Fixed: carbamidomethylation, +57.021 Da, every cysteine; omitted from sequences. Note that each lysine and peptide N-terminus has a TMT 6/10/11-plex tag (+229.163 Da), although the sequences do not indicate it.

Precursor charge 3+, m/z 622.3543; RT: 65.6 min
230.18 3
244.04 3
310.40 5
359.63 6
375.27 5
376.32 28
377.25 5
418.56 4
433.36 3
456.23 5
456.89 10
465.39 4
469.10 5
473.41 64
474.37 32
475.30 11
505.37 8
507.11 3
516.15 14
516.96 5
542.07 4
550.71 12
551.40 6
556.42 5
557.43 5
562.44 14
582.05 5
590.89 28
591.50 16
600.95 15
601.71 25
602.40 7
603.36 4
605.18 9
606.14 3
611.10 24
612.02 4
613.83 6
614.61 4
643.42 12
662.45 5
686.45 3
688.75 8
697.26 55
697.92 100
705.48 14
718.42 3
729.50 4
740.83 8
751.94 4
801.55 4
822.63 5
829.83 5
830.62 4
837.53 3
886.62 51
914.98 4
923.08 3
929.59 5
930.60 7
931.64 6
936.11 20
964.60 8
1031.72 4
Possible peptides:
1) TIEGVTVTSQM[+15.9949]PK	0.99
Modified residues: oxidation on M11; Molecular formula: C75[13C]8H143N17[15N]2O26S; Theoretical neutral mass: 1864.0381 Da; Mass error: +1.6 ppm; Matched intensity: 23%; Cleavages seen: 5 of 12; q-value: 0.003; Protein's organism: Homo sapiens; Neutral mass: 1864.041 Da; Residues whose order the peaks leave open: T1-V5, T6-V7, S9-M11
What each peak is:
230.18 3 unknown
244.04 3 unknown
310.40 5 unknown
359.63 6 unknown
375.27 5 unknown
376.32 28 y1
377.25 5 y1 13C
418.56 4 unknown
433.36 3 unknown
456.23 5 unknown
456.89 10 unknown
465.39 4 unknown
469.10 5 unknown
473.41 64 y2
474.37 32 unknown
475.30 11 unknown
505.37 8 unknown
507.11 3 unknown
516.15 14 b8++
516.96 5 unknown
542.07 4 unknown
550.71 12 unknown
551.40 6 unknown
556.42 5 unknown
557.43 5 unknown
562.44 14 unknown
582.05 5 unknown
590.89 28 unknown
591.50 16 unknown
600.95 15 unknown
601.71 25 unknown
602.40 7 unknown
603.36 4 unknown
605.18 9 unknown
606.14 3 unknown
611.10 24 unknown
612.02 4 unknown
613.83 6 unknown
614.61 4 unknown
643.42 12 unknown
662.45 5 unknown
686.45 3 unknown
688.75 8 unknown
697.26 55 b11++
697.92 100 unknown
705.48 14 unknown
718.42 3 unknown
729.50 4 b5
740.83 8 unknown
751.94 4 unknown
801.55 4 unknown
822.63 5 unknown
829.83 5 unknown
830.62 4 unknown
837.53 3 unknown
886.62 51 unknown
914.98 4 unknown
923.08 3 unknown
929.59 5 b7
930.60 7 unknown
931.64 6 unknown
936.11 20 unknown
964.60 8 unknown
1031.72 4 unknown

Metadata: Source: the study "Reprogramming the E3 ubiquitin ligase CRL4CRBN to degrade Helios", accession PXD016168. Sample species: Homo sapiens. Sample details: run type: fraction series; strain: Jurkat; material: cells; health: T-cell acute lymphoblastic leukemia cell line; time: 4 hours; tmt channels: vehicle (DMSO) x3, ALV1 1 µM, ALV2 1 µM; fraction: 17. Peptides were produced with trypsin as the protease. Recorded with CID fragmentation (instrument: Orbitrap Fusion Lumos). Low-resolution MS/MS; allow 0.5 m/z on fragment masses.